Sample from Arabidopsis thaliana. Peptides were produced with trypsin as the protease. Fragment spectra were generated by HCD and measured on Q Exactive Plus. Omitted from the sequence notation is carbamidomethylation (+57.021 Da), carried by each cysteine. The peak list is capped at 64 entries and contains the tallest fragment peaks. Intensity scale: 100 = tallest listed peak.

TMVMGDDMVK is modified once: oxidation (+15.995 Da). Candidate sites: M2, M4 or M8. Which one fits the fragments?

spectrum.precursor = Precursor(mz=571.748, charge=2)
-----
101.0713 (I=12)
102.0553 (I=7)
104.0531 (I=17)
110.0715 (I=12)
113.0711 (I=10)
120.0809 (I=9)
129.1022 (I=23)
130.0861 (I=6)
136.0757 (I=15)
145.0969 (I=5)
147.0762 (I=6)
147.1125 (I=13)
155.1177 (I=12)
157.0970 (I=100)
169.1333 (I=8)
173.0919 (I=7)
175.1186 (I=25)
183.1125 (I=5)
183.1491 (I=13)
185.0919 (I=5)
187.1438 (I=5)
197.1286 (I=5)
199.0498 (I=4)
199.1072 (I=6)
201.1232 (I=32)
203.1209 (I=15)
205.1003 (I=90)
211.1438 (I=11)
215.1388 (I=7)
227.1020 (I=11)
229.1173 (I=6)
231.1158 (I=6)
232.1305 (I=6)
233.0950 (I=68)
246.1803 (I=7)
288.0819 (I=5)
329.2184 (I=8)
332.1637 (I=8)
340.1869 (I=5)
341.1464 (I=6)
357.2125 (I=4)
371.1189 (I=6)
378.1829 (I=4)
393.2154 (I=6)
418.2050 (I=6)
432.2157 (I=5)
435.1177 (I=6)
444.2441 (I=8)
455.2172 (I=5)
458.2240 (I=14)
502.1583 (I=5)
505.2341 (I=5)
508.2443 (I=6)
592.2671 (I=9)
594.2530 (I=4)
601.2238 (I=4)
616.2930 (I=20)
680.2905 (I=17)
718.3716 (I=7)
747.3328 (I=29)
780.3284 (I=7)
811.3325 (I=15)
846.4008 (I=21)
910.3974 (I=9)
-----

Result: site M8, TMVMGDDM(+15.99)VK. M8, not M4, is consistent with y3 at 393.2154, y4 at 508.2443 and y6 at 680.2905. On the basis of b2 at 233.0950, y6 at 680.2905 and y7 at 811.3325, the site that fits is M8, not M2.

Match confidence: near certain, 99%
Identified fragments:
104.0531 → M immonium
129.1022 → y1-H2O
130.0861 → y1-NH3
147.1125 → y1
205.1003 → a2
233.0950 → b2
246.1803 → y2
288.0819 → internal-GDD
329.2184 → y3-CH4SO
332.1637 → b3
393.2154 → y3
435.1177 → internal-GDDM(+15.99)
444.2441 → y4-CH4SO
508.2443 → y4
616.2930 → y6-CH4SO
680.2905 → y6
747.3328 → y7-CH4SO
811.3325 → y7
846.4008 → y8-CH4SO
910.3974 → y8